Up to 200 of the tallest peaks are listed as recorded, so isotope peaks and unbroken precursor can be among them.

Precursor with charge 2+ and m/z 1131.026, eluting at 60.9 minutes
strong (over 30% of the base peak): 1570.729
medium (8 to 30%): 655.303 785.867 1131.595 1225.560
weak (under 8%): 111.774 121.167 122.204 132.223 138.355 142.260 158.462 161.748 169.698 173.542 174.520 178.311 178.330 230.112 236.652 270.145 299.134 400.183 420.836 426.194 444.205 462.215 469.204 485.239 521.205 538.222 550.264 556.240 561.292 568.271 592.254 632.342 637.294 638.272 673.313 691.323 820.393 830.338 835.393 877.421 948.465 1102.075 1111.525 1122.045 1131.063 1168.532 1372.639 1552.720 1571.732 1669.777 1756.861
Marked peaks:
1570.729: y(16)
1225.560: y(13)
785.867: y(16)++
673.313: b(7)-H2O
230.112: b(2)
1669.777: y(17)
1122.045: precursor-H2O++
1571.732: y(16) 13C
877.421: y(9)
1372.639: y(14)
948.465: y(10)
1168.532: y(12)
1111.525: y(11)
691.323: b(7)
1552.720: y(16)-H2O
1756.861: y(18)
400.183: b(4)-H2O
592.254: b(6)
561.292: y(5)
632.342: y(6)
835.393: y(17)++
820.393: y(8)
299.134: b(3)-H2O
Matches:
#1 TQSTSSVPTFGGYAGGMAGTVER: high
Modified residues: none
Elemental formula: C95H149N27O35S
Share of listed intensity explained: 68%
Taxon: Rhodotorula toruloides
Neutral mass: 2260.037 Da

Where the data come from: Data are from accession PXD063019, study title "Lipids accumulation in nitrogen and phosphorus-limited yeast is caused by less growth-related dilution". Species in the dataset: Yarrowia lipolytica and Rhodotorula toruloides. Recorded for this sample: strain: IFO0880; material: cells; method: label-free data-dependent acquisition, Orbitrap Fusion Lumos. The protease used was trypsin. Fragment ions were generated by HCD.